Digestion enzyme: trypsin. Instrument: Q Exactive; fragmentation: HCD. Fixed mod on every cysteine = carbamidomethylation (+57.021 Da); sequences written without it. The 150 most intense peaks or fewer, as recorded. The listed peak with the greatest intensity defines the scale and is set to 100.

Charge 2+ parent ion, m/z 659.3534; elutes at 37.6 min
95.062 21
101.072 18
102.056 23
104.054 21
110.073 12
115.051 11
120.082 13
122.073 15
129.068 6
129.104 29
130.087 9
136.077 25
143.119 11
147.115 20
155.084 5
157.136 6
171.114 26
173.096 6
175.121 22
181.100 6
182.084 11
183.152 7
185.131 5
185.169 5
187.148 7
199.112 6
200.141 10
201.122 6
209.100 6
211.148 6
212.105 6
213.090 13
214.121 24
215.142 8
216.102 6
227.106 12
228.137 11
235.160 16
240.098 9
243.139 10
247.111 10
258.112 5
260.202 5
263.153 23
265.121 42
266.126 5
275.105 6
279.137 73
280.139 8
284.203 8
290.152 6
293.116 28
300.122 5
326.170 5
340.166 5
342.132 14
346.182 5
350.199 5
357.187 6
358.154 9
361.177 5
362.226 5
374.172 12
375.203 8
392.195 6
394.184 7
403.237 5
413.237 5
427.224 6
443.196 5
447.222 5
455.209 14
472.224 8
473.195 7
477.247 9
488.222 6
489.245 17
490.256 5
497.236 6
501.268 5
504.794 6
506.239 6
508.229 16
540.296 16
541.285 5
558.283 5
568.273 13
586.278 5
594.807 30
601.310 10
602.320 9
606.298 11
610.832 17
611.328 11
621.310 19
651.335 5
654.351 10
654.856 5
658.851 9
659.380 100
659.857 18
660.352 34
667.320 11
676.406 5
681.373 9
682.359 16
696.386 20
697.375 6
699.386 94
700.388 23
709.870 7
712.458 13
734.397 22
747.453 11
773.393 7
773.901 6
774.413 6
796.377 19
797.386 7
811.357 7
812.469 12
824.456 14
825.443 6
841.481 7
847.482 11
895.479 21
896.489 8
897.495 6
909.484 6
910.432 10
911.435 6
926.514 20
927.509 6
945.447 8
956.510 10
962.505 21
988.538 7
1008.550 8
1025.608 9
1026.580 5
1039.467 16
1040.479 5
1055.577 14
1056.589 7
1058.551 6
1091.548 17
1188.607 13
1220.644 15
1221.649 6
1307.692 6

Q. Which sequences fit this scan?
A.
1) EYVNLPINGNGK | high, 99%

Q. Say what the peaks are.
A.
  102.056 a1+
  129.104 y1-H2O+
  130.087 y1-NH3+
  136.077 imm(Y)
  147.115 y1+
  265.121 a2+
  266.126 a2+ isotope
  275.105 b2-H2O+
  293.116 b2+
  350.199 y7++
  374.172 b3-H2O+
  375.203 y4+
  472.224 y5-NH3+
  488.222 b4-H2O+
  489.245 y5+
  601.310 b5-H2O+
  682.359 y7-NH3+
  699.386 y7+
  700.388 y7+ isotope
  812.469 y8+
  909.484 y9-NH3+
  926.514 y9+
  1008.550 y10-NH3+

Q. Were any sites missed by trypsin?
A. No.